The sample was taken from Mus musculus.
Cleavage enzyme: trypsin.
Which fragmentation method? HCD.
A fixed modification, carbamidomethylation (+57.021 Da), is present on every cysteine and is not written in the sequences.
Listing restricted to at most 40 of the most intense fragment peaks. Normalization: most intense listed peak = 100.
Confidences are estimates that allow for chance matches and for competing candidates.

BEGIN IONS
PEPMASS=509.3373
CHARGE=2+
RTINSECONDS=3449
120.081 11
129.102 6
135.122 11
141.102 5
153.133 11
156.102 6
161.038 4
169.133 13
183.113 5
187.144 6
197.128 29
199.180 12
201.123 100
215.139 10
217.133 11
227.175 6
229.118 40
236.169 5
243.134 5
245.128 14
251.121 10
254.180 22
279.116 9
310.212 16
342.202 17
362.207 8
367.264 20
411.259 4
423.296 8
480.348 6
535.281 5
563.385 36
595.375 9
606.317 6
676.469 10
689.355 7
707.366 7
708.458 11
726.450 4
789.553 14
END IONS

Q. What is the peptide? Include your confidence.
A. DILLPVITK[+6.0201]
Est. probability: 0.99

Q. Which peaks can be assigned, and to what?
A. 135.122 is y1-18, 153.133 is y1, 169.133 is internal-PV-28, 187.144 is internal-IT-28, 197.128 is internal-PV, 199.180 is internal-IL-28, 201.123 is a2, 215.139 is internal-IT, 227.175 is internal-IL, 229.118 is b2, 236.169 is y2-18, 254.180 is y2, 310.212 is internal-LPV, 342.202 is b3, 367.264 is y3, 411.259 is internal-PVIT, 423.296 is internal-LLPV, 563.385 is y5, 676.469 is y6, 789.553 is y7

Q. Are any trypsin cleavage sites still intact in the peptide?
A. Zero.

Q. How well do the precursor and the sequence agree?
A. Against the calculated m/z of 509.3361, the error is +2.3 ppm.

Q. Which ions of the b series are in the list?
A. b2 and b3.